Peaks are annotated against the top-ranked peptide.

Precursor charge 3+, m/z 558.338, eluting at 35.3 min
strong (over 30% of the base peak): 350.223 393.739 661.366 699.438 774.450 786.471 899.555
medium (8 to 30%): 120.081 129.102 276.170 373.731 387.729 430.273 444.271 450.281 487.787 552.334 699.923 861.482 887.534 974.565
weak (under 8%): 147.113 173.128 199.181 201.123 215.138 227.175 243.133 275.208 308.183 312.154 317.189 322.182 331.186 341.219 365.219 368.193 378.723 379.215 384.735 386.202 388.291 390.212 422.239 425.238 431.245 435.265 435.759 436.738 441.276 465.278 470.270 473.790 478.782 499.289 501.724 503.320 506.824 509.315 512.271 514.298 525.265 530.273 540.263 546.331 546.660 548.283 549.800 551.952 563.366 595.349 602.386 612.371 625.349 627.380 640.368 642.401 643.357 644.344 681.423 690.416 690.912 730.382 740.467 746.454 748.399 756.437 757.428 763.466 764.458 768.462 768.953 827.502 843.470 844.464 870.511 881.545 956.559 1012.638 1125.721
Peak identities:
120.081,Imm-F
129.102,y1-H2O
147.113,y1
173.128,internal LS-CO
199.181,internal LI-CO
201.123,internal LS
215.138,internal TL
227.175,internal LI
275.208,y2
276.170,b2
312.154,internal PVD
322.182,b6-H2O 2+
331.186,b6 2+
341.219,y6-H2O 2+
350.223,y6 2+
378.723,b7-H2O 2+
379.215,b7-NH3 2+
384.735,y7-H2O 2+
386.202,internal NGTL
387.729,b7 2+
388.291,y3
390.212,b3
393.739,y7 2+
425.238,internal PVDI
435.265,b8-H2O 2+
435.759,b8-NH3 2+
441.276,y8-H2O 2+
444.271,b8 2+
450.281,y8 2+
478.782,b9-H2O 2+
487.787,b9 2+
503.320,y4
506.824,y9 2+
509.315,y14 3+
530.273,b5-H2O
548.283,b5
552.334,p-H2O 3+
563.366,y10 2+
602.386,y5
642.401,y12 2+
643.357,b12 2+
644.344,b6-NH3
661.366,b6
681.423,y6-H2O
690.416,y13-H2O 2+
690.912,y13-NH3 2+
699.438,y6
746.454,a7
756.437,b7-H2O
757.428,b7-NH3
763.466,y14 2+
768.462,y7-H2O
774.450,b7
786.471,y7
870.511,b8-NH3
881.545,y8-H2O
887.534,b8
899.555,y8
956.559,b9-H2O
974.565,b9
1012.638,y9
1125.721,y10
Top hit: FKNGTLILSPVDIKK
Confidence: 99%
Formula: C78H133N19O21; Intensity explained: 84%; Cleavages seen: 13 of 14; Neutral mass: 1671.992 Da; Order taken from the database: G4-T5

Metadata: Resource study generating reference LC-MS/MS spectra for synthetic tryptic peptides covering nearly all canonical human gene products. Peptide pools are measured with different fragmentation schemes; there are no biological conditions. Sample details: run type: standard. Fragmentation type: HCD. Sample: chemically synthesised peptides.